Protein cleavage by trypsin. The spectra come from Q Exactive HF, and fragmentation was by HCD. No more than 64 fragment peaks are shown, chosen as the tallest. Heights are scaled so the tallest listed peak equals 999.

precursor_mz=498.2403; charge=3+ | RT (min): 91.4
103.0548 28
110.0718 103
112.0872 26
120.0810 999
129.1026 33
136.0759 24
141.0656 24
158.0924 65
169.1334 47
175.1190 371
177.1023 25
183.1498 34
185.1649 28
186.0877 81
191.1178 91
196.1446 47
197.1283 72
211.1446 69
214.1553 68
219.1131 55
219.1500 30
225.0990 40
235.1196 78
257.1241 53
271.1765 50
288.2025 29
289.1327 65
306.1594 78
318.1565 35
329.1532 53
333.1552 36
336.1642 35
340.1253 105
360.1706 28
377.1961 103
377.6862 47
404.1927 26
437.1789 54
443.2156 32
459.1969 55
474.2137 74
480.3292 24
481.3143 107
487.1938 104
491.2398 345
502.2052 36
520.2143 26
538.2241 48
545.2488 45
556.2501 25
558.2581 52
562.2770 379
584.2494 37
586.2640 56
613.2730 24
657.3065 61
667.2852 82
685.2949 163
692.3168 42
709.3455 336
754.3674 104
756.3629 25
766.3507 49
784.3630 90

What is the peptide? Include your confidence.
TPHSDFVFANAMR
Confidence in the match: firm, 99%

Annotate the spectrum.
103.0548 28 ?
110.0718 103 immonium H
112.0872 26 immonium R-NH3
120.0810 999 immonium F
129.1026 33 ?
136.0759 24 ?
141.0656 24 ?
158.0924 65 y1-NH3
169.1334 47 ?
175.1190 371 y1
177.1023 25 ?
183.1498 34 ?
185.1649 28 ?
186.0877 81 AN internal
191.1178 91 FA-CO internal
196.1446 47 ?
197.1283 72 ?
211.1446 69 ?
214.1553 68 ?
219.1131 55 FA internal
219.1500 30 ?
225.0990 40 HS internal
235.1196 78 PH internal
257.1241 53 ANA internal
271.1765 50 ?
288.2025 29 ?
289.1327 65 y2-NH3
306.1594 78 y2
318.1565 35 b3-H2O
329.1532 53 ?
333.1552 36 FAN internal
336.1642 35 b3
340.1253 105 HSD internal
360.1706 28 y3-NH3
377.1961 103 y3
377.6862 47 ?
404.1927 26 FANA internal
437.1789 54 PHSD internal
443.2156 32 ?
459.1969 55 ?
474.2137 74 y4-NH3
480.3292 24 ?
481.3143 107 ?
487.1938 104 HSDF internal
491.2398 345 y4
502.2052 36 ?
520.2143 26 b5-H2O
538.2241 48 b5
545.2488 45 y5-NH3
556.2501 25 ?
558.2581 52 ?
562.2770 379 y5
584.2494 37 PHSDF internal
586.2640 56 ?
613.2730 24 ?
657.3065 61 ?
667.2852 82 b6-H2O
685.2949 163 b6
692.3168 42 y6-NH3
709.3455 336 y6
754.3674 104 ?
756.3629 25 a7
766.3507 49 b7-H2O
784.3630 90 b7

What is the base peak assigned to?
m/z 120.0810 is due to immonium F, that is, the immonium ion of phenylalanine.

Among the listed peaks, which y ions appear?
y1, y2, y3, y4, y5 and y6.

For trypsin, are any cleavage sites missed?
None.

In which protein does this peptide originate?
NADH dehydrogenase [ubiquinone] 1 alpha subcomplex subunit 10, mitochondrial (nuo-4, Q21233, Caenorhabditis elegans), residues 180 to 192.